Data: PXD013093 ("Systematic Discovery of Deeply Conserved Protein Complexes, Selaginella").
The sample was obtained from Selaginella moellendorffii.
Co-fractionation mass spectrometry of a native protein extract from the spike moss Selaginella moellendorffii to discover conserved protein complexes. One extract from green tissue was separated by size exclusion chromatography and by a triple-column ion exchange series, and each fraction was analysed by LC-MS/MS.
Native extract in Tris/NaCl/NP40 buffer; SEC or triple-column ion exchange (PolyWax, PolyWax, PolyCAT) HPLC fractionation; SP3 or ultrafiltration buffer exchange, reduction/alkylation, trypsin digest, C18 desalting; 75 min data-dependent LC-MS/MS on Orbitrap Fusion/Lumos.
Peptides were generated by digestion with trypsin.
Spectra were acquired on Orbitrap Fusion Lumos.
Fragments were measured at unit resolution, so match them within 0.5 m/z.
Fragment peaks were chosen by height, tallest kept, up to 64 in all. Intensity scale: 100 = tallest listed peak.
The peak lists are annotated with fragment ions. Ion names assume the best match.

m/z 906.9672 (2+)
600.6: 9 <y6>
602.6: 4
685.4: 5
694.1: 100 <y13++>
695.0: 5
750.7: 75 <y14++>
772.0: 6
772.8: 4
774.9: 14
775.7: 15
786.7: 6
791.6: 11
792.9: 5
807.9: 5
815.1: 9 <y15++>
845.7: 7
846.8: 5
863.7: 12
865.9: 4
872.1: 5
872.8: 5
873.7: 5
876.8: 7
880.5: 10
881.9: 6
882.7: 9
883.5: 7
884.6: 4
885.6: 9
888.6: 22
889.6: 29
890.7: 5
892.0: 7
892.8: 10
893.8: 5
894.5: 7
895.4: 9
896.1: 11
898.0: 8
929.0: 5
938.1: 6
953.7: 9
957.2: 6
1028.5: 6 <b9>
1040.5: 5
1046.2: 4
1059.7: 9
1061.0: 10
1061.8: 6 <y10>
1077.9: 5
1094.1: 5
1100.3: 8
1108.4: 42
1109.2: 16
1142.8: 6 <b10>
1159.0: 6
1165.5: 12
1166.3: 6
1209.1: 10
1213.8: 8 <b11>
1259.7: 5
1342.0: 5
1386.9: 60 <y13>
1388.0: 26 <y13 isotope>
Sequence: AIELPNNM[+15.9949]ENAGAALIR [0.99]
Modified residues: oxidation on M8 | Elemental formula: C76H129N23O26S | From protein: RuBisCO large subunit-binding protein subunit alpha, chloroplastic (SELMODRAFT_104038, D8RRA0) | Residues: 63-79 | Precursor neutral mass: 1811.920 Da | Order not shown by the fragments: A1-I2, P5-N7, M8-E9, G12-R17